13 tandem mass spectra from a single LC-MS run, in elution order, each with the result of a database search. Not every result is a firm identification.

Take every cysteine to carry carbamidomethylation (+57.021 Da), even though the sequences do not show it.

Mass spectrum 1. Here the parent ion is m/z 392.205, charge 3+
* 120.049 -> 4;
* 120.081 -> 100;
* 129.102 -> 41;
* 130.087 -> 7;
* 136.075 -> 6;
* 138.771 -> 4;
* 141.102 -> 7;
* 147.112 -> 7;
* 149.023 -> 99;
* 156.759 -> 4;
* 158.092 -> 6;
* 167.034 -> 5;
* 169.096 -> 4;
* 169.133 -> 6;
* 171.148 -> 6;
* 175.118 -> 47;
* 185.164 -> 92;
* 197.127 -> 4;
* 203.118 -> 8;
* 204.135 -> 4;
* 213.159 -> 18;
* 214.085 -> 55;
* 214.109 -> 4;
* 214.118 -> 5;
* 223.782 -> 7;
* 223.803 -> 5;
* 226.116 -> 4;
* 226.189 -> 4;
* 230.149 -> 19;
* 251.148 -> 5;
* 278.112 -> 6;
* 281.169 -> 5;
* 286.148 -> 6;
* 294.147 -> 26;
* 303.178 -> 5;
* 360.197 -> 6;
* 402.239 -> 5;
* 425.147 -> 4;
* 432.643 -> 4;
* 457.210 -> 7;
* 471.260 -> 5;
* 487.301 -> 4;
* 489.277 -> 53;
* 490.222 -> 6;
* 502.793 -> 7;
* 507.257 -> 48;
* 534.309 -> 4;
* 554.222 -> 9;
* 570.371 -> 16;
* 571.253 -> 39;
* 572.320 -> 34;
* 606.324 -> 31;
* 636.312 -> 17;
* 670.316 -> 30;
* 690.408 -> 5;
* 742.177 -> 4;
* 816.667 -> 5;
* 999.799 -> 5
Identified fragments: no assignments
Best candidate: no peptide assigned

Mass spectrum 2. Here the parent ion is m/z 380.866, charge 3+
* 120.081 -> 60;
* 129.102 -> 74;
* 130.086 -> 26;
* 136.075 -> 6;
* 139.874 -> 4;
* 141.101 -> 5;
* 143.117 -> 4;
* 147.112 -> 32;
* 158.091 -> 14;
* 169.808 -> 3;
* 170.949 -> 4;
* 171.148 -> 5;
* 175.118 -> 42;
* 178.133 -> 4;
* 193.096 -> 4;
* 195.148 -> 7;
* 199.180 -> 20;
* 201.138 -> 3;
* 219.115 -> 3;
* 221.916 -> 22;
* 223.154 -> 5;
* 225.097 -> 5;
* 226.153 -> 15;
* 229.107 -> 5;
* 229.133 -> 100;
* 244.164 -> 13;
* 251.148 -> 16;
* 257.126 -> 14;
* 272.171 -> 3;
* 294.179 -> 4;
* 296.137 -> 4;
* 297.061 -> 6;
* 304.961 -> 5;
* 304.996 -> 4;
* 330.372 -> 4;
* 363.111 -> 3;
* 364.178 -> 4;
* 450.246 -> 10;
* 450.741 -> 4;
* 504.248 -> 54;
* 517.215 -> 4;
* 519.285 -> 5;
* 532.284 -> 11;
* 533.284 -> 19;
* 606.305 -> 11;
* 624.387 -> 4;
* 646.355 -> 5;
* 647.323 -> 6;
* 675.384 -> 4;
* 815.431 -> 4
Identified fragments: no assignments
Best candidate: no confident match

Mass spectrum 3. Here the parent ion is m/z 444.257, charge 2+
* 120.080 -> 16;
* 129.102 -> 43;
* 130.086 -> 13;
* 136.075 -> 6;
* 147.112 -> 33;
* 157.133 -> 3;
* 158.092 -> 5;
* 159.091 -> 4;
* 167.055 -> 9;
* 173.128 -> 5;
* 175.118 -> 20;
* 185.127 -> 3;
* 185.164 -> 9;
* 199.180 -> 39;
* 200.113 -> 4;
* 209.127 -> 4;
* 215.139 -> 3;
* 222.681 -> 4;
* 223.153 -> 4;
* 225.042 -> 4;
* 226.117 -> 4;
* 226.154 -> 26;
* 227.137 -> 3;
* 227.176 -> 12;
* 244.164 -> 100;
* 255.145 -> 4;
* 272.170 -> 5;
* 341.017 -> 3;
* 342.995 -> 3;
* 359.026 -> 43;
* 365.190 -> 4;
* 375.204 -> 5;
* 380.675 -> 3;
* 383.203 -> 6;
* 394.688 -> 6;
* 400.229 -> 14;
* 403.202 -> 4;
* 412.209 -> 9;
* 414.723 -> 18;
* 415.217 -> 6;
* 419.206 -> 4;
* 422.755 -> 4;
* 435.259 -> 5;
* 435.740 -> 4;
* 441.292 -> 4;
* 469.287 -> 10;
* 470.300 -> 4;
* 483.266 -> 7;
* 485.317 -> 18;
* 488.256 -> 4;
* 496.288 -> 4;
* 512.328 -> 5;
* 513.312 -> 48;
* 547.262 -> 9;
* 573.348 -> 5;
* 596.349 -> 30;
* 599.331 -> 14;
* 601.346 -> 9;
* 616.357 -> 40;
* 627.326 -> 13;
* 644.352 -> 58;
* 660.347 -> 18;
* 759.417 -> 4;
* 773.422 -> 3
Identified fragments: no assignments
Best candidate: no peptide assigned

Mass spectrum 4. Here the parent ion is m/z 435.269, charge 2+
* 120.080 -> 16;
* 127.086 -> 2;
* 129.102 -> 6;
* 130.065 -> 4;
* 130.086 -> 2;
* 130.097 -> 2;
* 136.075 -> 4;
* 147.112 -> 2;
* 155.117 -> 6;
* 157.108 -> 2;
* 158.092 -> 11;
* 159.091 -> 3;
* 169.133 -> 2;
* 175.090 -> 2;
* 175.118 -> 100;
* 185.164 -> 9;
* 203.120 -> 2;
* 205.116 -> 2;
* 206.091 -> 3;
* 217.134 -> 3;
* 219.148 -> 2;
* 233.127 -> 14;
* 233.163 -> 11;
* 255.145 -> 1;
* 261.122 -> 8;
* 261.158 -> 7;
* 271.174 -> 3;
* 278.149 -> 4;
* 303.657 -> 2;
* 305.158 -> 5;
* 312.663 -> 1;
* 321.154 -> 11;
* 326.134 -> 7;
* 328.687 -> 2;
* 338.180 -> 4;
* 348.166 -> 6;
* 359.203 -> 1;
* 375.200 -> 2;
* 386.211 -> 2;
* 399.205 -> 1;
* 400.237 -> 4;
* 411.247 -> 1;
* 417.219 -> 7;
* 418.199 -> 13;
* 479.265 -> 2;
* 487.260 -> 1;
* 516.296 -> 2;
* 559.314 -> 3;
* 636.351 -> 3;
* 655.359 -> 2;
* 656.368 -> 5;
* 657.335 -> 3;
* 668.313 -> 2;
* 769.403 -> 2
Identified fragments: no assignments
Best candidate: not identified

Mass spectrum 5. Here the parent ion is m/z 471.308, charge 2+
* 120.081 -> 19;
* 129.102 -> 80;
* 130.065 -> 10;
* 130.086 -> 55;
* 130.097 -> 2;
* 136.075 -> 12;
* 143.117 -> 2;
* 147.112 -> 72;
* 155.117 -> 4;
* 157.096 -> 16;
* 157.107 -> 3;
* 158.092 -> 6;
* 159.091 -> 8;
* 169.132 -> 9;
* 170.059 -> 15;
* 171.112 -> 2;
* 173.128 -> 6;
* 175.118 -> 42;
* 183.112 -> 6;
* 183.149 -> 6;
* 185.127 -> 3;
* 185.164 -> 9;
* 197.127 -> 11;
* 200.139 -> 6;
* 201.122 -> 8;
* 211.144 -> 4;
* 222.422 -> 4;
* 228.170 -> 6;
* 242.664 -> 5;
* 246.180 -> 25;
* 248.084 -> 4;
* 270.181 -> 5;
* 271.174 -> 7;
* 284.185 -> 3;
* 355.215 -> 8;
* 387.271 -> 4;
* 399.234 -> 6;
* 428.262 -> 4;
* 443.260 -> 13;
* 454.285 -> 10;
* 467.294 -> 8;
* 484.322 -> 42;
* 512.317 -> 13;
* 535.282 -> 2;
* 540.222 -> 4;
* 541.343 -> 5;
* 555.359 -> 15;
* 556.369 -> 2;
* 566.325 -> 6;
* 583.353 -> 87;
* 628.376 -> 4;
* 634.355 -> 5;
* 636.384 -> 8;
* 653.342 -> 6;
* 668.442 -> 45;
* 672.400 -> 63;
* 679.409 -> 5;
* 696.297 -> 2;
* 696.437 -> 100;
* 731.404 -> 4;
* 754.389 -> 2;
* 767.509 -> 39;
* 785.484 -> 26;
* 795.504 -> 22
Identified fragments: [(129.102, "y1-H2O"), (130.086, "y1-NH3"), (147.112, "y1"), (185.127, "internal LA"), (228.170, "y2-H2O"), (246.180, "y2"), (399.234, "b3"), (512.317, "b4"), (555.359, "a5"), (566.325, "b5-NH3"), (583.353, "b5"), (668.442, "a6"), (679.409, "b6-NH3"), (696.437, "b6"), (767.509, "a7"), (795.504, "b7")]
Best candidate: RELLALVK
Est. probability: 80%
Likely co-fragmented peptide: GVISTPVIR (2+), giving b2 157.096, y1 175.118, b3 270.181, y3 387.271, y4 484.322, y6 672.400, y7 785.484

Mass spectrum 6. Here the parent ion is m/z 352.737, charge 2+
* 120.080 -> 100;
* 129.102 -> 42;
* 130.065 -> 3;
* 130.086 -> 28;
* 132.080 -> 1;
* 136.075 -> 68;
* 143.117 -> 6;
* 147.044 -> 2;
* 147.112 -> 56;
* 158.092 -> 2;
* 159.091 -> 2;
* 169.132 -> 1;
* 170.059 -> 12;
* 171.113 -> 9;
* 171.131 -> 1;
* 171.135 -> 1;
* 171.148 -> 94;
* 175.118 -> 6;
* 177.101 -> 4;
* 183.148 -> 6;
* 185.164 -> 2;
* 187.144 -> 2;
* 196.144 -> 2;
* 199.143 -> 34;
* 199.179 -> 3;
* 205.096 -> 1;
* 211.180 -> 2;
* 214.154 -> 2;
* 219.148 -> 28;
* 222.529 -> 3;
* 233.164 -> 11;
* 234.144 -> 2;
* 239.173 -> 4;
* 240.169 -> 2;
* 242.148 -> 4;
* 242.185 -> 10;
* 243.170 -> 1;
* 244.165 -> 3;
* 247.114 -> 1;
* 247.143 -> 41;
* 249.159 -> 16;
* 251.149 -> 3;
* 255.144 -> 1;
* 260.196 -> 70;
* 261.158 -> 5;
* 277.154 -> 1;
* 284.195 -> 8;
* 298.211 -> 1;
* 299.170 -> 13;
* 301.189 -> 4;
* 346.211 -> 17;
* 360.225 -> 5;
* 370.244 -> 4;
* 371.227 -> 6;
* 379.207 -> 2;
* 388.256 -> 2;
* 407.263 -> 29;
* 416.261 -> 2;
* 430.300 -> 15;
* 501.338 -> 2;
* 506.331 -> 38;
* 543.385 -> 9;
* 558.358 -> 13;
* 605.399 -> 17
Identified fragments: no assignments
Best candidate: no peptide assigned

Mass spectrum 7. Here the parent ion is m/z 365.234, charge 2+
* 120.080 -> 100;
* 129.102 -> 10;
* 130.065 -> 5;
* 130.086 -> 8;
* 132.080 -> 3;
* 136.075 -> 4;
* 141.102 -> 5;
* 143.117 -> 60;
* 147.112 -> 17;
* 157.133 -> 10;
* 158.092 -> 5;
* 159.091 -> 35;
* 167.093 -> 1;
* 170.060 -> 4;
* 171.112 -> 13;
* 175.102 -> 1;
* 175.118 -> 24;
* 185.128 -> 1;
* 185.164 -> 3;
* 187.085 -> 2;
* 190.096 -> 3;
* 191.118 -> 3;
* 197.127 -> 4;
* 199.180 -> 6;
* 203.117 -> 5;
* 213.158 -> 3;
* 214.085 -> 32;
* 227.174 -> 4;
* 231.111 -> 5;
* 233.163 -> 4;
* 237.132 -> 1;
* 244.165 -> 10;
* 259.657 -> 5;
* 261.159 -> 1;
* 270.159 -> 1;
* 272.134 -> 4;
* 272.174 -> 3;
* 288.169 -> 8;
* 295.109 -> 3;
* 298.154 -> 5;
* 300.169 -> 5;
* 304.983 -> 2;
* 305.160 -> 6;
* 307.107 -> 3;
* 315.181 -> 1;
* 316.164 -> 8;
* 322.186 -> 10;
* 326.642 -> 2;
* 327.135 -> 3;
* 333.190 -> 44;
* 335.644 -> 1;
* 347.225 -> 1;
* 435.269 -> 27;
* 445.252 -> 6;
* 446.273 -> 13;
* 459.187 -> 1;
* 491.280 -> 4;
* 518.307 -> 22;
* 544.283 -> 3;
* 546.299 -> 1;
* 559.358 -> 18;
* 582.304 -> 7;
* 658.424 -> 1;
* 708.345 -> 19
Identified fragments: no assignments
Best candidate: none found

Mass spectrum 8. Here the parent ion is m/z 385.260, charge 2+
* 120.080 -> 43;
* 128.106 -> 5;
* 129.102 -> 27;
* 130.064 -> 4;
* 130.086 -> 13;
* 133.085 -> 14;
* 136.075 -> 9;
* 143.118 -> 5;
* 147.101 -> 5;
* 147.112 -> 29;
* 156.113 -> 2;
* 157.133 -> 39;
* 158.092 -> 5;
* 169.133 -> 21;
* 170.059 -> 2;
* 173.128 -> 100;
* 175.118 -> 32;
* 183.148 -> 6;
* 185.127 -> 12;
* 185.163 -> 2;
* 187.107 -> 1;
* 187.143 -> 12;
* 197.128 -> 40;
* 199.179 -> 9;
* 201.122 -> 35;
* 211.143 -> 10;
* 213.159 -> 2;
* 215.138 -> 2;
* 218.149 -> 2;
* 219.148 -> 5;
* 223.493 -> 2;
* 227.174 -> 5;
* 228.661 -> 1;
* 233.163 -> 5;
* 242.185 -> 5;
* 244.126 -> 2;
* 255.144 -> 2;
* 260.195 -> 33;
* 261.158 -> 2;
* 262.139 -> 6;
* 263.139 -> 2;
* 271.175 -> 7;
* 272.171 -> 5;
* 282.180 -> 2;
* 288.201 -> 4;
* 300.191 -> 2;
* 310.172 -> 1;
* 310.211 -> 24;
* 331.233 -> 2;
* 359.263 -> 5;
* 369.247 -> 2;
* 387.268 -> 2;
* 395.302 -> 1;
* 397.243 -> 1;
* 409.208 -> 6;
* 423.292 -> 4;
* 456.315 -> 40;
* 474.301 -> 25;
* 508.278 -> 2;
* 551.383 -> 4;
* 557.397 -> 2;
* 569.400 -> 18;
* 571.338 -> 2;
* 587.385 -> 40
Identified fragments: [(129.102, "y1-H2O"), (130.086, "y1-NH3"), (147.112, "y1"), (173.128, "a2"), (201.122, "b2"), (228.661, "y4(2+)"), (242.185, "y2-H2O"), (260.195, "y2"), (310.211, "internal IPV"), (359.263, "y3"), (423.292, "internal LIPV"), (456.315, "y4"), (569.400, "y5")]
Best candidate: SLIPVIK
Est. probability: 80%

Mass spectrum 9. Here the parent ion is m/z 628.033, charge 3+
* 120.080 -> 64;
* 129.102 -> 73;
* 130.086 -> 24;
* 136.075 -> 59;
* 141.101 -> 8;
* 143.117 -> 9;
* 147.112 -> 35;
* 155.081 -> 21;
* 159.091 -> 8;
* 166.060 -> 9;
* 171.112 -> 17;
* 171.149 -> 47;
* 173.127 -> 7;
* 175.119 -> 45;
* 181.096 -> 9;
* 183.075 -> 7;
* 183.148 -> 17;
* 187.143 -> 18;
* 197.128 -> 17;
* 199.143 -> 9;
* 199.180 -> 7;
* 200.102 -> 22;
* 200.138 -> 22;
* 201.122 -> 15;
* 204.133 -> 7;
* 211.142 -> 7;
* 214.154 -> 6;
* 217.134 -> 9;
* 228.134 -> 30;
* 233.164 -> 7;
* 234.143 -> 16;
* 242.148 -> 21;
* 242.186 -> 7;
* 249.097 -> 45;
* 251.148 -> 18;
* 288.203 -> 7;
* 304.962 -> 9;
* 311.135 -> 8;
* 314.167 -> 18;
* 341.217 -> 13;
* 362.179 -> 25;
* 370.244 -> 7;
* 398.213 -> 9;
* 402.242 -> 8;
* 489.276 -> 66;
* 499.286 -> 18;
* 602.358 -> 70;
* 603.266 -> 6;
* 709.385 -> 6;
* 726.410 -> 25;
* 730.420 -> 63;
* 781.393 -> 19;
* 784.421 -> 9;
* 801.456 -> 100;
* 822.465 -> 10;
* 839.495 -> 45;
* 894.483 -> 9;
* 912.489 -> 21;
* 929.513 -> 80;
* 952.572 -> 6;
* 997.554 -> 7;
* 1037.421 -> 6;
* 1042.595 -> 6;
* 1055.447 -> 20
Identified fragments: no assignments
Best candidate: unassigned

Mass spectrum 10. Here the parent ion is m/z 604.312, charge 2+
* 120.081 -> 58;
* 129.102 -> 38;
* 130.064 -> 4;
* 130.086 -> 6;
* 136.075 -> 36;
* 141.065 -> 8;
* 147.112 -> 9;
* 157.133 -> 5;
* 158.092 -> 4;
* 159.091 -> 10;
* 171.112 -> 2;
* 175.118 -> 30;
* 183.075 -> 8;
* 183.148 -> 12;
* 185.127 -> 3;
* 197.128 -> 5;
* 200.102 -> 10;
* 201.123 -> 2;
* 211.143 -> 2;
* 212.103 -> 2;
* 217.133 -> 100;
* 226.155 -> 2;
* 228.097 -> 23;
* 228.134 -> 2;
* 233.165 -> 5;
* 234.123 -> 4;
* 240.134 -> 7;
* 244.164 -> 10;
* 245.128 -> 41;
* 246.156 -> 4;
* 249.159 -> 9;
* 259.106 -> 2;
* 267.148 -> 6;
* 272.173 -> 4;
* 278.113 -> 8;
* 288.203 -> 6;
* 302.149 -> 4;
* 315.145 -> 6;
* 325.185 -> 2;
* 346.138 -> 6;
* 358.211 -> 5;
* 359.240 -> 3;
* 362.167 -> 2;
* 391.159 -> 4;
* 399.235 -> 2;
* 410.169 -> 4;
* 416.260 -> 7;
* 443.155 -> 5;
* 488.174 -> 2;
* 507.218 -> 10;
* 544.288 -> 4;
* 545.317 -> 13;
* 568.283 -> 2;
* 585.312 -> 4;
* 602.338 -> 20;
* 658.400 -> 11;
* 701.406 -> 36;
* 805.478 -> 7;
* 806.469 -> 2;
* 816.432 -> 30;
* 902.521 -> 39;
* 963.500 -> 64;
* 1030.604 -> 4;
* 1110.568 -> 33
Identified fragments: no assignments
Best candidate: no reliable match

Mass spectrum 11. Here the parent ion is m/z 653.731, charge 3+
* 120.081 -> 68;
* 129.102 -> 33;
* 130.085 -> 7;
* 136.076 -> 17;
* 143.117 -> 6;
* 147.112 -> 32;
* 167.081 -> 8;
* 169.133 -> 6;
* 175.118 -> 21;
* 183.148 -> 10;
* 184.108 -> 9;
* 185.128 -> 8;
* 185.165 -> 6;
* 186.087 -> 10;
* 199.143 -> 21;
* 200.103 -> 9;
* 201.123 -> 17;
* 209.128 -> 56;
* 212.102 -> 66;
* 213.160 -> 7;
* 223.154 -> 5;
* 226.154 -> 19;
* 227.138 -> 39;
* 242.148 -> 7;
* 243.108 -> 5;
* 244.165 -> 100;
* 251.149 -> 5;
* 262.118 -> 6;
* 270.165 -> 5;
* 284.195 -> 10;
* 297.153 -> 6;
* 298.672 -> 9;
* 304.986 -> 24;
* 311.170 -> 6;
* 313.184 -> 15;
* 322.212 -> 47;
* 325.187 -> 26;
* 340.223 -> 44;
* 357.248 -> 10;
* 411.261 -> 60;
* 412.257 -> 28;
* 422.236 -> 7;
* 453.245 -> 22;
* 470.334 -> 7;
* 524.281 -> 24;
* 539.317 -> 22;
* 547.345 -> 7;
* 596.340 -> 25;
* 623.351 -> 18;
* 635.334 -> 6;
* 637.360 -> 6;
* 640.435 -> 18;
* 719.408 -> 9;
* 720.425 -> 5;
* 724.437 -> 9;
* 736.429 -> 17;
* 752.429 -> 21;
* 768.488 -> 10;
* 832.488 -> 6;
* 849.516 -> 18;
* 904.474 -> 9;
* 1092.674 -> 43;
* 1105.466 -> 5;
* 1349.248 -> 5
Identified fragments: no assignments
Best candidate: not identified

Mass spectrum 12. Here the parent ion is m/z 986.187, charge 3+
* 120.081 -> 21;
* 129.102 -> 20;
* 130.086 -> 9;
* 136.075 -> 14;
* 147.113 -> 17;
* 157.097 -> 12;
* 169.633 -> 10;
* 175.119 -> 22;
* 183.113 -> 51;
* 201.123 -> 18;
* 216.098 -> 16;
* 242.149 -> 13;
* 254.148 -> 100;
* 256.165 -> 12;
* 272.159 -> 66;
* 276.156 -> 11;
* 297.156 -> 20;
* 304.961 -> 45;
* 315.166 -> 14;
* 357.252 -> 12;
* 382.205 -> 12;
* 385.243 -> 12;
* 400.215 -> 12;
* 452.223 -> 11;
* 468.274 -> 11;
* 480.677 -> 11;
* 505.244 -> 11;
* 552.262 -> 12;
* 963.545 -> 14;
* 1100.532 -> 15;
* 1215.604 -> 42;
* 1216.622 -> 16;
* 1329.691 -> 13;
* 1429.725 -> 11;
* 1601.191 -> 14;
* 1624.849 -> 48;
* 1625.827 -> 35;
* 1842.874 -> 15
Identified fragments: no assignments
Best candidate: no confident match

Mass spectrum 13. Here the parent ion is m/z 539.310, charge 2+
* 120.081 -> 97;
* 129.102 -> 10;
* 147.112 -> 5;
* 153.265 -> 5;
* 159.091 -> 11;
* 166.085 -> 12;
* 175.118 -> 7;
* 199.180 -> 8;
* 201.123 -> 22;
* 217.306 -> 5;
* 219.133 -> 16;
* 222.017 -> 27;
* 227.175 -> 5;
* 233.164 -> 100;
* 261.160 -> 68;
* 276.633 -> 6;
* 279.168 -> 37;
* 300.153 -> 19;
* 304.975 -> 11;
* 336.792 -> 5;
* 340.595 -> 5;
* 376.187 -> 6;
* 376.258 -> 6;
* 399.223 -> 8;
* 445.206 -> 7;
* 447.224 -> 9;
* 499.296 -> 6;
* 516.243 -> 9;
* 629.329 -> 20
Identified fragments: [(120.081, "imm F"), (199.180, "internal LL-CO"), (201.123, "y2-H2O"), (219.133, "y2"), (227.175, "internal LL"), (233.164, "a2"), (261.160, "b2"), (300.153, "internal LDA"), (376.187, "b3"), (399.223, "internal DALV"), (447.224, "b4")]
Best candidate: FLDALVSLLS
Est. probability: 65%

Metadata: Species sampled: Mus musculus. The sample: material: male germ cells; fraction: fraction 5. The proteins had been digested by trypsin. Instrument: Q Exactive HF; fragmentation: HCD.